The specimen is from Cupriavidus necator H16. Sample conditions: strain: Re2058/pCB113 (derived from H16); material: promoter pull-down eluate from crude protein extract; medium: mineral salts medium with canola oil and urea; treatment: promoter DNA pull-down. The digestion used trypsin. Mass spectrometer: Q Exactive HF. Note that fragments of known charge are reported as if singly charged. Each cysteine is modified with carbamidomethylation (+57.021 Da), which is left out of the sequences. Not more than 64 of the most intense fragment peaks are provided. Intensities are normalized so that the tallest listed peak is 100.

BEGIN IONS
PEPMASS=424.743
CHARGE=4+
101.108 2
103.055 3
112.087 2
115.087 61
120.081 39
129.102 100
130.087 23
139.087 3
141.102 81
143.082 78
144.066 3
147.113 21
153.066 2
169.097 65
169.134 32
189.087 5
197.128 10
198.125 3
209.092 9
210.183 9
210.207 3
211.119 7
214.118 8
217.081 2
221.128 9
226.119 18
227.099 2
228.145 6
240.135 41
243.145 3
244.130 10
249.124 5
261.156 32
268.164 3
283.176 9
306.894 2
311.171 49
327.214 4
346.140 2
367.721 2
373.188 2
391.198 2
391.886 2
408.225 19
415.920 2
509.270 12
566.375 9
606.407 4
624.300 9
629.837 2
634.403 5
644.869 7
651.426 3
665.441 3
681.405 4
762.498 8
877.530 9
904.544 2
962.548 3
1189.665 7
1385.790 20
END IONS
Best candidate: PAAAPVARPLKDTFNK
Confidence: 0.99
Other possibilities: none close
Mods: none | Chemical formula: C77H126N22O21 | Monoisotopic mass: 1694.9468 Da | Backbone bonds with an ion: 11 of 15 | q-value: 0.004 | Protein's organism: Cupriavidus necator | Neutral mass: 1694.943 Da | Peptide ends: one end was not made by the enzyme
Fragment assignments: 101.108 (Imm-K), 112.087 (Imm-R-NH3), 115.087 (int(AA-CO)), 120.081 (Imm-F), 129.102 (y1-H2O), 130.087 (y1-NH3), 141.102 (a2), 143.082 (int(AA)), 147.113 (y1), 169.097 (b2), 169.134 (int(PV-CO)), 189.087 (int(DT-CO)), 197.128 (int(PV)), 214.118 (int(AAA)), 217.081 (int(DT)), 221.128 (int(TF-CO)), 228.145 (int(AR)), 240.135 (b3), 243.145 (y2-H2O), 244.130 (y2-NH3), 249.124 (int(TF)), 261.156 (y2), 268.164 (int(APV)), 283.176 (a4), 311.171 (b4), 327.214 (int(VAR)), 367.721 (b8++), 391.198 (y3-NH3), 408.225 (b5), 509.270 (y4), 624.300 (y5), 634.403 (int(PVARPL)), 644.869 (b13++), 1189.665 (y10), 1385.790 (y12)